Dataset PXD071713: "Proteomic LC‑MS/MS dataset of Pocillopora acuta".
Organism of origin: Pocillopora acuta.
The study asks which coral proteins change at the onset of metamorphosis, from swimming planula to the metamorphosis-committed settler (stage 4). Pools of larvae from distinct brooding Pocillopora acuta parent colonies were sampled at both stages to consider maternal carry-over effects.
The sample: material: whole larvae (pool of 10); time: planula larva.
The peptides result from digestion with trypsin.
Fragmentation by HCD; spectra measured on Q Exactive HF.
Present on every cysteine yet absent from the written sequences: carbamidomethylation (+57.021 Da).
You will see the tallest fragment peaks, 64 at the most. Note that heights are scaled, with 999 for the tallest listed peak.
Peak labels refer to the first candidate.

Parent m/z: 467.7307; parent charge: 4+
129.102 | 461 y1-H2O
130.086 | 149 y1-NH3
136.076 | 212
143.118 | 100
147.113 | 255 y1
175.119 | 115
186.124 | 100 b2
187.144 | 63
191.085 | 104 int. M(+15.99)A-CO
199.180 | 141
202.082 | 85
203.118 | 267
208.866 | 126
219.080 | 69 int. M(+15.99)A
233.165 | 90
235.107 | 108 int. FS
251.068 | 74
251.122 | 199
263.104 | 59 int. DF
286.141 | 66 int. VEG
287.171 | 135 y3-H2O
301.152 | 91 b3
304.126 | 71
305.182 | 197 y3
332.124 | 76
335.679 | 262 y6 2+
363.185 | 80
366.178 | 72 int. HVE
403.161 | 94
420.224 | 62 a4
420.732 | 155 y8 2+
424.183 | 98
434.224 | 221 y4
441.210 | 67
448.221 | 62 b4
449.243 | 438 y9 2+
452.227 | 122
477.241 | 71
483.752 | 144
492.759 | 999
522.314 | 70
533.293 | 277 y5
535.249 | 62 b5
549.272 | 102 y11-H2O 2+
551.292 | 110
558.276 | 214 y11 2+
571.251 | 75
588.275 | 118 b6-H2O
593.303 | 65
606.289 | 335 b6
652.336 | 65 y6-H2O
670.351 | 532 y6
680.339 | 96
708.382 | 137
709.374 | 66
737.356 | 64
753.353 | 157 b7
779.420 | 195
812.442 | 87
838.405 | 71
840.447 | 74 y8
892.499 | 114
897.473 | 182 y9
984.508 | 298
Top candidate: GKDFSAFM(+15.99)AGGIHVEGTK
Match confidence: firm, 99%
Modified residues: oxidation on M8
Calculated mass: 1866.8934 Da
Share of listed intensity explained: 52%
Bond coverage: 13 of 17
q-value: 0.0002
Precursor neutral mass: 1866.894 Da